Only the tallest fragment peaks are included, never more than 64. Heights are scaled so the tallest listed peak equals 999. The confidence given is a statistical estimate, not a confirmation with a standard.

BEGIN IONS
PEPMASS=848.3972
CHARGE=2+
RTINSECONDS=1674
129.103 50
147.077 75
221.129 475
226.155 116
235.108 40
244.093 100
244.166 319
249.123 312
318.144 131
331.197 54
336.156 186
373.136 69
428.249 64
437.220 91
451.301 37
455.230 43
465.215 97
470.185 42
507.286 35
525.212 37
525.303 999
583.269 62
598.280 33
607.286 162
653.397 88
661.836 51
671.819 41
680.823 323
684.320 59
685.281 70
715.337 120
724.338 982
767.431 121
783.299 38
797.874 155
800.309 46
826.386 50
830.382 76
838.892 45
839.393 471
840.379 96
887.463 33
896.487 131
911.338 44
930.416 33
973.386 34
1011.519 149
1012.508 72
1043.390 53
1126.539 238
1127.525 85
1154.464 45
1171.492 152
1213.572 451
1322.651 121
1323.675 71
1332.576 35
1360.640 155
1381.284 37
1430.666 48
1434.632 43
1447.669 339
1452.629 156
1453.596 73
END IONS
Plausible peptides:
1. TFSFSDDENKPPSPK (confidence 99%)
PTMs: none
Elemental formula: C75H110N18O27
Calculated mass: 1694.7788 Da
Precursor error: +0.6 ppm
Explained intensity: 82%
Cleavages seen: 12 of 14
Neutral mass: 1694.780 Da
What each peak is:
y2	244.17
y3	331.20
y4	428.25
y5	525.30
y6	653.40
y8	896.49
y9	1011.52
y10	1126.54
y11	1213.57
y11(2+)	607.29
y12	1360.64
y12(2+)	680.82
y13	1447.67
y13(2+)	724.34
y14(2+)	797.87
b2	249.12
b3	336.16
b6	685.28
b7	800.31
b9	1043.39
b10	1171.49
b13	1452.63
y1-H2O	129.10
y2-H2O	226.16
y11-H2O(2+)	598.28
y12-H2O(2+)	671.82
y13-H2O(2+)	715.34
b3-H2O	318.14
b4-H2O	465.22
b8-H2O	911.34
b10-NH3	1154.46
b13-H2O	1434.63
a2	221.13
precursor-H2O(2+)	839.39
internal FS	235.11
internal EN	244.09

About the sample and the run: Fragmentation was carried out by HCD. Source: synthetic peptides.